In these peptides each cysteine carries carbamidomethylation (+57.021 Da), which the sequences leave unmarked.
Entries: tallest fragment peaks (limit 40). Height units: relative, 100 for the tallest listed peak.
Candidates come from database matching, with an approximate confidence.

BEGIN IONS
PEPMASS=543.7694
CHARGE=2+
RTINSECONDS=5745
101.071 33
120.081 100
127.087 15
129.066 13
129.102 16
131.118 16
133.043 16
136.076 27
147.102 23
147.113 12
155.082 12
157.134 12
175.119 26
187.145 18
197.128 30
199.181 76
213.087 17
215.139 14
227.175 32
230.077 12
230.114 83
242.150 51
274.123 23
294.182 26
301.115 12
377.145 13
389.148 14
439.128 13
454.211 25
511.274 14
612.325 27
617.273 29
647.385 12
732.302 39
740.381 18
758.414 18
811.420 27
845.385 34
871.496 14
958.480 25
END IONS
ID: GALLDYCFK
Conf.: 0.99
Calculated mass: 1085.5216 Da
Intensity explained: 44%
Bond coverage: 7 of 8
Measured neutral mass: 1085.524 Da
Order taken from the database: G1-A2
Ion assignments: 101.071 (a2+), 120.081 (Imm-F), 129.066 (b2+), 129.102 (y1-H2O+), 133.043 (Imm-C(cam)), 136.076 (Imm-Y), 147.113 (y1+), 242.150 (b3+), 294.182 (y2+), 439.128 (int DYC), 454.211 (y3+), 617.273 (y4+), 732.302 (y5+), 845.385 (y6+), 958.480 (y7+)
Looks chimeric with: ILFNDAFAQTAGHAR (3+), giving 175.119 (y1+), 227.175 (b2+), 511.274 (y5+), 612.325 (y6+), 740.381 (y7+), 811.420 (y8+)

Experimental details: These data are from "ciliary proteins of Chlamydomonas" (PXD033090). The sample material stems from Chlamydomonas reinhardtii. Recorded for this sample: strain: 21gr (CC-1690, mt+); genotype: wild type; material: cilia. The proteins had been digested by trypsin. Note that the data were acquired on Q Exactive HF with HCD fragmentation.